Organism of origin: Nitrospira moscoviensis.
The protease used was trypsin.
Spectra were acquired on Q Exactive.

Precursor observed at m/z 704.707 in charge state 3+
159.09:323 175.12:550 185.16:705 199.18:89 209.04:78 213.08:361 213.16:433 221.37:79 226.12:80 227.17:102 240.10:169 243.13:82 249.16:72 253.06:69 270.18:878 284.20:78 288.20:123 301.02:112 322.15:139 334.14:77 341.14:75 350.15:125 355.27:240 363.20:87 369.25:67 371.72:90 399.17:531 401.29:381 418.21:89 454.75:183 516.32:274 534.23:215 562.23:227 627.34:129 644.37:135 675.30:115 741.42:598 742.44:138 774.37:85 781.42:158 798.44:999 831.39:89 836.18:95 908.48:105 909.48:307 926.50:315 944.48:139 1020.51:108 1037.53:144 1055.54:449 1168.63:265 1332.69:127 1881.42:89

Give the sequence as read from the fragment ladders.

The precursor, m/z 704.707 with charge state 3+, has neutral mass 2111.099 Da.

Take water plus a proton (19.018) as the start and read the y series from the C-terminus:
y1 175.12: +156.10 = R
y2 288.20: +113.08 = L/I
y3 401.29: +113.09 = L/I
y4 516.32: +115.03 = D
y5 644.37: +128.05 = Q
y6 741.42: +97.05 = P
y7 798.44: +57.02 = G
y8 926.50: +128.06 = Q
y9 1055.54: +129.04 = E
y10 1168.63: +113.09 = L/I
Step from the final y ion to the whole peptide (MH+): 943.48 = residues left unassigned

b series, N-terminal end first, starting from the mass of a proton (1.007):
b2 213.16: +212.15 = a gap, perhaps L/I + V
b3 270.18: +57.02 = G
b? 781.42: +511.24 = residues left unassigned
b? 944.48: +163.06 = Y

Partial sequence: [gap 212.15]G[gap 511.24]YLEQGPQDLLR. L stands for leucine or isoleucine, which have the same mass.

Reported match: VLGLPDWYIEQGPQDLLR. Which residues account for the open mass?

212.15: VL, 212.152 by calculation
511.24: LPDW, 511.243 by calculation
Calculated mass 2111.105 Da; observed 2111.099 Da.

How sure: 99%
Peak identities: Imm-W = 159.09 | y1 = 175.12 | a2 = 185.16 | int(LL-CO) = 199.18 | int(PD) = 213.08 | b2 = 213.16 | int(PQ) = 226.12 | int(LL) = 227.17 | int(IE) = 243.13 | b3 = 270.18 | int(LGL) = 284.20 | y2 = 288.20 | int(WY-CO) = 322.15 | int(PQD) = 341.14 | int(WY) = 350.15 | int(PDW) = 399.17 | y3 = 401.29 | y8-H2O++ = 454.75 | y4 = 516.32 | int(PDWY) = 562.23 | y5-NH3 = 627.34 | y5 = 644.37 | y6 = 741.42 | b7 = 781.42 | y7 = 798.44 | y8-H2O = 908.48 | y8-NH3 = 909.48 | y8 = 926.50 | b8 = 944.48 | y9-H2O = 1037.53 | y9 = 1055.54 | y10 = 1168.63